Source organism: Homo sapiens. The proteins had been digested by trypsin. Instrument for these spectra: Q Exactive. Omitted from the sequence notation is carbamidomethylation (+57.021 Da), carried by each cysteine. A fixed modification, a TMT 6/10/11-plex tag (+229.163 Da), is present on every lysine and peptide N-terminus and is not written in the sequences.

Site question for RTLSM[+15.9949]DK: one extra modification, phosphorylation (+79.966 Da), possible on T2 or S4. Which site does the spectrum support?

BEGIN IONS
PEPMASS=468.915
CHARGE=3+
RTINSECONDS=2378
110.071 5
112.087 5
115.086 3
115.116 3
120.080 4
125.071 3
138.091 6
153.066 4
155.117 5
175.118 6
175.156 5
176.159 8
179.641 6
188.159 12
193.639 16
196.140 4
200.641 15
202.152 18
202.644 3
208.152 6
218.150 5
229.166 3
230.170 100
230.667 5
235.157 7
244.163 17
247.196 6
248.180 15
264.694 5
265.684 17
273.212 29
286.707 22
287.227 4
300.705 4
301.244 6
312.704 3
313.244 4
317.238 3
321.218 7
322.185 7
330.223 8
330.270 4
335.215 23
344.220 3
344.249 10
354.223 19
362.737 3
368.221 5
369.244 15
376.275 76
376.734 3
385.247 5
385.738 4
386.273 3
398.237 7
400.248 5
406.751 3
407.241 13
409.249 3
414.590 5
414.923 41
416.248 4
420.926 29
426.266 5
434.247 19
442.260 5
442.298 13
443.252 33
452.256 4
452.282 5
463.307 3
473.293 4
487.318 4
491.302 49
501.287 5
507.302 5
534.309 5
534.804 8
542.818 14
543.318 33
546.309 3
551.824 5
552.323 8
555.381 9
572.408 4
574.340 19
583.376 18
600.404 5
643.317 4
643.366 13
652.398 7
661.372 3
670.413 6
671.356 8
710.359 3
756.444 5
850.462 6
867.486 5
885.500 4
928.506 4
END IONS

The fragment evidence, b2(2+) at 244.163, b3(2+) at 300.705 and b3 at 600.404, agrees with S4 but not with T2. Modified at S4: RTLS[+79.9663]M[+15.9949]DK.

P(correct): 99%
Peak annotations: 112.087 (R-NH3 immonium) | 193.639 (b1(2+)) | 230.170 (intact tag) | 235.157 (b2-H2O(2+)) | 244.163 (b2(2+)) | 300.705 (b3(2+)) | 335.215 (b4-H3PO4(2+)) | 376.275 (y1) | 386.273 (b1) | 473.293 (y2-H2O) | 487.318 (b2) | 491.302 (y2) | 572.408 (a3) | 574.340 (y3-CH4SO) | 583.376 (b3-NH3) | 600.404 (b3)